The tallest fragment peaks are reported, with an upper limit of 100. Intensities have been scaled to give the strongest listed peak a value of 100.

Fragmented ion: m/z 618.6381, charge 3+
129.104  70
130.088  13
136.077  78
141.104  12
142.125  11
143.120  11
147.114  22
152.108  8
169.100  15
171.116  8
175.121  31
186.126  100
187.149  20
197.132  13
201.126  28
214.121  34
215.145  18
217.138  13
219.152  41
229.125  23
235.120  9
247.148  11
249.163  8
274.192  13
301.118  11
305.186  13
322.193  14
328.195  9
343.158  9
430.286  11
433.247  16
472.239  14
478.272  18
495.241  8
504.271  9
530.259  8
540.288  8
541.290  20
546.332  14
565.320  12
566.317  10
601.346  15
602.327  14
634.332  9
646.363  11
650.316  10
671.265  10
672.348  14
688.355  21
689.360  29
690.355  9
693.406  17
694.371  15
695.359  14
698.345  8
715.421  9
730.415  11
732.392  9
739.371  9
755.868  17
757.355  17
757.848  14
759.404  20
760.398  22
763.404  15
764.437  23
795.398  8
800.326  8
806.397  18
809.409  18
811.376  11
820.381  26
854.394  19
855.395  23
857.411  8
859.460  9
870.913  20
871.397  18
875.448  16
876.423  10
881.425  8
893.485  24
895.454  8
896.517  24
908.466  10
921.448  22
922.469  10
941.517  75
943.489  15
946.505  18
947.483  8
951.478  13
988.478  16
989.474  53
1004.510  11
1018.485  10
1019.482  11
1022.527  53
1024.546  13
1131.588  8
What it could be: {"LTEDEMGHPEIGDAIAR": 0.90}
Mods: none | Theoretical neutral mass: 1852.8625 Da | Error: +16.1 ppm | Bond coverage: 9 of 16 | Taxon: Homo sapiens | Cleavage: one end was not made by the enzyme | Stretches of unproven order: E5-H8, P9-E10, G12-D13, A14-A16
Assigned peaks:
  175.121 y(1)
  430.286 y(4)
  602.327 y(6)
  715.421 y(7)
  941.517 y(9)
  698.345 y(13)++
  755.868 y(14)++
  820.381 y(15)++
  870.913 y(16)++
  215.145 b(2)
  811.376 y(15)-H2O++
  197.132 b(2)-H2O
  187.149 a(2)

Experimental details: Source organism: Homo sapiens. Experimental condition: strain: HK-2; material: cells. Proteolytic enzyme: trypsin. Instrument used: Q Exactive. Fragmentation used: HCD.